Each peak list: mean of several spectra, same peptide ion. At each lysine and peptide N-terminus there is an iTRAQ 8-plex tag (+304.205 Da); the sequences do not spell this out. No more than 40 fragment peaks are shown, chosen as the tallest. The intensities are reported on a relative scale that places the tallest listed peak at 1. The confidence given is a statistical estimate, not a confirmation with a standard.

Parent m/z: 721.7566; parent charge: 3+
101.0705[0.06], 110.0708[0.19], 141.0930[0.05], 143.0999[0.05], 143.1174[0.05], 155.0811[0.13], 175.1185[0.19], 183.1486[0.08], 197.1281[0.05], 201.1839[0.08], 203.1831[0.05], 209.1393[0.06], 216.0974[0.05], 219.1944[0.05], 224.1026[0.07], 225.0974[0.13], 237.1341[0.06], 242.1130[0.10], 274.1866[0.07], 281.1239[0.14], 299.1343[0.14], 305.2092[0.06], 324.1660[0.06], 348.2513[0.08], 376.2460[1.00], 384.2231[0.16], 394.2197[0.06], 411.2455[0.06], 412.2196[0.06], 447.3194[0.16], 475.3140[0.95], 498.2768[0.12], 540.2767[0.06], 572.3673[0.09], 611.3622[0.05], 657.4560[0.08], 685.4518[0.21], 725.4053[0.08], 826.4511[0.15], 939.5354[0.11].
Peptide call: AVPIPGSGLQLTNISHVR
Confidence in the match: very high
Lower-ranked matches: nothing close
Elemental formula: C89[13C]7H163N28[15N]O27
Calculated mass: 2162.2478 Da
Matched intensity: 87%
Source protein: Chloroplast stem-loop binding protein of 41 kDa a, chloroplastic (CSP41A, Q9LYA9)
Order not shown by the fragments: P5-Q10
Fragment assignments:
101.0705[0.06] [Imm-Q], 110.0708[0.19] [Imm-H], 141.0930[0.05] [none], 143.0999[0.05] [none], 143.1174[0.05] [none], 155.0811[0.13] [internal PG], 175.1185[0.19] [y1+], 183.1486[0.08] [none], 197.1281[0.05] [internal VP], 201.1839[0.08] [none], 203.1831[0.05] [none], 209.1393[0.06] [internal HV-CO], 216.0974[0.05] [internal TN], 219.1944[0.05] [none], 224.1026[0.07] [internal PGS-H2O], 225.0974[0.13] [internal SH], 237.1341[0.06] [internal HV], 242.1130[0.10] [internal PGS], 274.1866[0.07] [y2+], 281.1239[0.14] [none], 299.1343[0.14] [internal PGSG], 305.2092[0.06] [tag ion], 324.1660[0.06] [internal SHV], 348.2513[0.08] [a1+], 376.2460[1.00] [b1+], 384.2231[0.16] [none], 394.2197[0.06] [y3-NH3+], 411.2455[0.06] [y3+], 412.2196[0.06] [internal PGSGL], 447.3194[0.16] [a2+], 475.3140[0.95] [b2+], 498.2768[0.12] [y4+], 540.2767[0.06] [internal PGSGLQ], 572.3673[0.09] [b3+], 611.3622[0.05] [y5+], 657.4560[0.08] [a4+], 685.4518[0.21] [b4+], 725.4053[0.08] [y6+], 826.4511[0.15] [y7+], 939.5354[0.11] [y8+].

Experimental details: Biological source: Arabidopsis thaliana. Which fragmentation method? HCD.